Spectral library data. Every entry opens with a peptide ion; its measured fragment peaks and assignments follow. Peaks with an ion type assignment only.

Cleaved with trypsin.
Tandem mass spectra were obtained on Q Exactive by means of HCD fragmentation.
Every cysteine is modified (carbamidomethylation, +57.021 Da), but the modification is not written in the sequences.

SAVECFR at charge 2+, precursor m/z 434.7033
1. 72.082,100 "Imm-V"
2. 84.045,34 "Imm-E-H2O"
3. 102.055,17 "Imm-E"
4. 112.087,18 "Imm-R-NH3"
5. 120.081,18 "Imm-F"
6. 131.082,87 "a_2"
7. 158.092,26 "y_1-NH3"
8. 159.076,59 "b_2"
9. 175.119,83 "y_1"
10. 482.218,30 "y_3"
11. 611.259,70 "y_4"
12. 710.328,50 "y_5"
Estimated probability: 98%